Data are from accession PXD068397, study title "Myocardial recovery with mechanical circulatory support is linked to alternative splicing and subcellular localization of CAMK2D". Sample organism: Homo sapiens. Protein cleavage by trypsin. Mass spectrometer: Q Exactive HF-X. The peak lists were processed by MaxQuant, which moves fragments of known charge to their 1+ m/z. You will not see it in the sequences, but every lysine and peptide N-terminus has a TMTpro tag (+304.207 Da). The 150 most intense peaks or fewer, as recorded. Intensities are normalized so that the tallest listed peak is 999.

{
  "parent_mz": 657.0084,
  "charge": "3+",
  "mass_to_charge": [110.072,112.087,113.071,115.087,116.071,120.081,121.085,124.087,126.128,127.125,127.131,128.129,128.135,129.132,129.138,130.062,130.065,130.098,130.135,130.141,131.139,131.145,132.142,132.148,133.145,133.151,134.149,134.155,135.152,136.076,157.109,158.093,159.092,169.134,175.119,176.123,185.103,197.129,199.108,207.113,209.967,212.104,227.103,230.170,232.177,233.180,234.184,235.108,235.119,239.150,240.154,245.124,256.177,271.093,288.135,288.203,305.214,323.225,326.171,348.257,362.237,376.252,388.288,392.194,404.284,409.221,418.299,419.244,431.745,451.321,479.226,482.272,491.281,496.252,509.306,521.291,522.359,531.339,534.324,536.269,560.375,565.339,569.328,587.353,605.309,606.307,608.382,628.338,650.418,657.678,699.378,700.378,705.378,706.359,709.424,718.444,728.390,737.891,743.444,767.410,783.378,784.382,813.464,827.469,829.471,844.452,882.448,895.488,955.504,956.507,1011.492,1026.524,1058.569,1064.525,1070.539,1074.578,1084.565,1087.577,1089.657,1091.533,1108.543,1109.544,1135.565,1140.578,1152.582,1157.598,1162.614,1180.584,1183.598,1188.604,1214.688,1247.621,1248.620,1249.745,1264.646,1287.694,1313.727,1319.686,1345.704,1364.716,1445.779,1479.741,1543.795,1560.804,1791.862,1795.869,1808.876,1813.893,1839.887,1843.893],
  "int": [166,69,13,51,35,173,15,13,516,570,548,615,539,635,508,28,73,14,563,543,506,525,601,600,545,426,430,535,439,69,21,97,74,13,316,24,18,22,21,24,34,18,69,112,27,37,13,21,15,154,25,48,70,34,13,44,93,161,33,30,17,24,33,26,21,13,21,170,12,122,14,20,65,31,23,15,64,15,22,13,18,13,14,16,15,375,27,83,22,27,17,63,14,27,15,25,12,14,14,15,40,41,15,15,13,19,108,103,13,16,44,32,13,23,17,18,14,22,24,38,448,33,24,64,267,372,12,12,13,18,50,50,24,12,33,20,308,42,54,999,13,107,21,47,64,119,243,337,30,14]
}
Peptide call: ADDVRPEVTWSFSR
Confidence: 99%
Theoretical neutral mass: 1968.0026 Da
Precursor error: +0.4 ppm
Share of listed intensity explained: 67%
Cleavages seen: 12 of 13
From protein: Prostaglandin F2 receptor negative regulator (PTGFRN, Q9P2B2)
Position in protein: 306-319
Precursor neutral mass: 1968.003 Da
Order not shown by the fragments: F12-S13
Peak identities:
| m/z | ion |
|---|---|
| 112.087 | R-NH3 immonium |
| 120.081 | F immonium |
| 121.085 | F immonium+i |
| 126.128 | reporter ion |
| 127.125 | reporter ion |
| 127.131 | reporter ion |
| 128.129 | reporter ion |
| 128.135 | reporter ion |
| 129.132 | reporter ion |
| 129.138 | reporter ion |
| 130.135 | reporter ion |
| 130.141 | reporter ion |
| 131.139 | reporter ion |
| 131.145 | reporter ion |
| 132.142 | reporter ion |
| 132.148 | reporter ion |
| 133.145 | reporter ion |
| 133.151 | reporter ion |
| 134.149 | reporter ion |
| 134.155 | reporter ion |
| 135.152 | reporter ion |
| 157.109 | y1-H2O |
| 158.093 | y1-NH3 |
| 159.092 | W immonium |
| 175.119 | y1 |
| 176.123 | y1+i |
| 245.124 | y2-NH3 |
| 305.214 | whole tag |
| 326.171 | int. PEV |
| 348.257 | a1 |
| 376.252 | b1 |
| 392.194 | y6(2+) |
| 409.221 | y3 |
| 479.226 | y4-NH3 |
| 482.272 | int. VRPE |
| 491.281 | b2 |
| 496.252 | y4 |
| 606.307 | b3 |
| 705.378 | b4 |
| 783.378 | y6 |
| 844.452 | b5-NH3 |
| 882.448 | y7 |
| 1011.492 | y8 |
| 1070.539 | b7-NH3 |
| 1087.577 | b7 |
| 1108.543 | y9 |
| 1109.544 | y9+i |
| 1247.621 | y10-NH3 |
| 1248.620 | y10-NH3+i |
| 1264.646 | y10 |
| 1287.694 | b9 |
| 1345.704 | y11-H2O |
| 1560.804 | b11 |